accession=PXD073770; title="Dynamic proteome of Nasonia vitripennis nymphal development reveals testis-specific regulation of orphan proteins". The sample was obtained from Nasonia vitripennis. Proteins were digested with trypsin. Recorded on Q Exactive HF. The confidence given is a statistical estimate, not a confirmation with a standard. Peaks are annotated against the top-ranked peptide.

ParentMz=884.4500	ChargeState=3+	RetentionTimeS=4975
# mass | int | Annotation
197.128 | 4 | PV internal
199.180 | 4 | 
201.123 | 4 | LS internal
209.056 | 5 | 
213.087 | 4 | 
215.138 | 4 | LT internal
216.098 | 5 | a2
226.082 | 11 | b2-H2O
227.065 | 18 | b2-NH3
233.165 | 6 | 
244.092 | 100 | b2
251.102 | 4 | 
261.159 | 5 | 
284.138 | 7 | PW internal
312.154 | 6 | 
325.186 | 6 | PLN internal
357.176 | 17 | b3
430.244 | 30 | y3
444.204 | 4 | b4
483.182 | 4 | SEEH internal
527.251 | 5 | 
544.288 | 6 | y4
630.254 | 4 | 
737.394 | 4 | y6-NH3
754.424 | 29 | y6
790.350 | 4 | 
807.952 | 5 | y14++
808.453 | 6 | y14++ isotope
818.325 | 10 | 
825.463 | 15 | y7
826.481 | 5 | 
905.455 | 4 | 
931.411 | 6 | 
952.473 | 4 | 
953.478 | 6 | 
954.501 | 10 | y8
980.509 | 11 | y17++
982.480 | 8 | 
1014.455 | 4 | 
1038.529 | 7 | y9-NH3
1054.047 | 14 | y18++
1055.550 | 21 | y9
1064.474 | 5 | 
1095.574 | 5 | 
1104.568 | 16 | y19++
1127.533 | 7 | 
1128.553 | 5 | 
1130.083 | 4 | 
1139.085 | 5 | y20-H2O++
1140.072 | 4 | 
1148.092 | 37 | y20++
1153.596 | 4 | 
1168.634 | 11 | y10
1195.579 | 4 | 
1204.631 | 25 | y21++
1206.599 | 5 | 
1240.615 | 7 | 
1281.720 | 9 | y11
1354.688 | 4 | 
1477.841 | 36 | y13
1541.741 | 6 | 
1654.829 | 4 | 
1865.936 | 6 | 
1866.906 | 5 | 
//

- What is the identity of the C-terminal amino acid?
  K = lysine.

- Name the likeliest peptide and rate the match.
  DQLSTFSEEHPVLLTEAPLNPWK
Confidence: 99%

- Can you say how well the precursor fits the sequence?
  Calculated m/z: 884.4499; error: +0.1 ppm.

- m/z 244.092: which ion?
  m/z 244.092 is labelled b2, which refers to the first 2 residues (DQ), charge 1+.

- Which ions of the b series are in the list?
  b2, b3 and b4.